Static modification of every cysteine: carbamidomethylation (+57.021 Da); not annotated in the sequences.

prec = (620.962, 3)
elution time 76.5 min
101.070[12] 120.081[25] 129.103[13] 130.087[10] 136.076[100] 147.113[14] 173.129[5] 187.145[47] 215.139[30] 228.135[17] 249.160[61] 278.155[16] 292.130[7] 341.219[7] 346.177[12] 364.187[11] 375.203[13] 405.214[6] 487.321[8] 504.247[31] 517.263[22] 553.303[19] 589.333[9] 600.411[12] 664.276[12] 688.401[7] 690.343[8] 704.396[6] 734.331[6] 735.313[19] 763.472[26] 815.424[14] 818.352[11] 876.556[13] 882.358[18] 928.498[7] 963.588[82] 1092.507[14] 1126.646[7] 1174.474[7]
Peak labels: 147.113: y1 +K, 278.155: y2 +M, 504.247: y4 +PE, 664.276: y5 +C, 735.313: y6 +A, 882.358: y7 +M[Oxidation], 215.139: b2 +TL, 589.333: b5 +VQF, 688.401: b6 +V, 129.103: y1-18, 130.087: y1-17, 818.352: y7-64, 187.145: a2, 228.135: VQ internal, 292.130: YQ internal, 341.219: LVQ internal, 375.203: VQF internal, 101.070: immonium Q, 120.081: immonium F, 136.076: immonium Y
Top hit: TLVQFVYQM[Oxidation]ACPEMK [99%]
PTMs: oxidation on M9 | Formula: C82H129N19O24S3 | Monoisotopic mass: 1859.8620 Da | Intensity explained: 55% | Protein: Cytosol aminopeptidase (S-Lap7, Q500X4) | Location: 513-527 | Precursor neutral mass: 1859.864 Da | Residues whose order the peaks leave open: T1-L2, V3-F5, Y7-Q8, P12-E13
Apparently also in the isolation window: LYSLYIQVLK (2+), giving 364.187: b3, 487.321: y4, 763.472: y6, 876.556: y7, 963.588: y8, 1126.646: y9

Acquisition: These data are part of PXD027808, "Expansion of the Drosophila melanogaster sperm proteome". Sampled organism(s): Drosophila melanogaster. Sample conditions: strain: w1118; material: sperm from seminal vesicles; time: 7 days old; medium: cornmeal medium. Cleavage enzyme: trypsin. Measurements were performed with Q Exactive as the instrument.